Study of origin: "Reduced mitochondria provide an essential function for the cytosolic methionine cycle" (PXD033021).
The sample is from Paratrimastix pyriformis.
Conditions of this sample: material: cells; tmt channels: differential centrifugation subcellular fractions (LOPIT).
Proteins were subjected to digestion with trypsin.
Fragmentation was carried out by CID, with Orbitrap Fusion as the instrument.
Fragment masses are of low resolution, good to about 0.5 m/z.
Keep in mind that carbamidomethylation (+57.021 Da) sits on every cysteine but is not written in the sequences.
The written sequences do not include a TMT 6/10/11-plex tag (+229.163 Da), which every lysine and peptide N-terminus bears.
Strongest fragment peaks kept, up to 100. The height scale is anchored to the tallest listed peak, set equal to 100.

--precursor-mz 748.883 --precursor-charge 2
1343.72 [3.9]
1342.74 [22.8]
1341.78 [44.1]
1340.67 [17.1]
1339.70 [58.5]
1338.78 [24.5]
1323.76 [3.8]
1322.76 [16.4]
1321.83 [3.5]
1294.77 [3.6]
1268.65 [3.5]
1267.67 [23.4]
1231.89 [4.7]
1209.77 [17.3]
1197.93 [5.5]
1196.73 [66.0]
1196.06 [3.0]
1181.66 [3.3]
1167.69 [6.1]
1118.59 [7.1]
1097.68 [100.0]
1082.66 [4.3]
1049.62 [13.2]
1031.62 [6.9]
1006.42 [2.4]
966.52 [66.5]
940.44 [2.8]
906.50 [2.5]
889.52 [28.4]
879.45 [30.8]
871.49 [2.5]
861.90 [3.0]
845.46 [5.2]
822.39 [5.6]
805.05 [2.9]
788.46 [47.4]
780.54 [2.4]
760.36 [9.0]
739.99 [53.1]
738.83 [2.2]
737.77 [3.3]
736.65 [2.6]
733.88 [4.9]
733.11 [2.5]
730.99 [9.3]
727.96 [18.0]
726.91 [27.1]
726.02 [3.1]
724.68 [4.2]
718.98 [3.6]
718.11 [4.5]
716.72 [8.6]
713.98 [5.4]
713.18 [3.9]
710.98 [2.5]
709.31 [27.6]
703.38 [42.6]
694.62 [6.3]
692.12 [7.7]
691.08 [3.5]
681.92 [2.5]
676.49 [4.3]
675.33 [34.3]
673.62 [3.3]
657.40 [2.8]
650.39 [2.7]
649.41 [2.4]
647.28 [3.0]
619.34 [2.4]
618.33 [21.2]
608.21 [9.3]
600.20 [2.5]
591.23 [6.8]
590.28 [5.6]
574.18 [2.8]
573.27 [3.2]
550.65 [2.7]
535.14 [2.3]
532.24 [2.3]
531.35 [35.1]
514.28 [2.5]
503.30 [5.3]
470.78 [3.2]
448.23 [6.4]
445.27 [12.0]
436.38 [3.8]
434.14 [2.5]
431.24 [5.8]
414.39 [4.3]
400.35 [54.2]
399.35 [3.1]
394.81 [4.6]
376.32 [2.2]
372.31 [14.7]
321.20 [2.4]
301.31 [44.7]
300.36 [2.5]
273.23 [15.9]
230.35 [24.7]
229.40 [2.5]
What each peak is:
448.23	y3+ +CLR
608.21	y4+ +C
709.31	y5+ +T
822.39	y6+ +I
879.45	y7+ +G
966.52	y8+ +S
1097.68	y9+ +M
1196.73	y10+ +V
301.31	b1+ +A
400.35	b2+ +V
531.35	b3+ +M
618.33	b4+ +S
675.33	b5+ +G
788.46	b6+ +I
889.52	b7+ +T
1049.62	b8+ +C
1209.77	b9+ +C
1322.76	b10+ +L
657.40	b5-H2O+
871.49	b7-H2O+
1031.62	b8-H2O+
273.23	a1+
372.31	a2+
503.30	a3+
739.99	prec-H2O++
532.24	b3+ isotope
619.34	b4+ isotope
676.49	b5+ isotope
1323.76	b10+ isotope
Match: AVMSGITCCLR
Posterior probability: 99%
Modifications: only the fixed ones
Explained intensity: 57%
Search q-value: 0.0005
Cleavage: one end was not made by the enzyme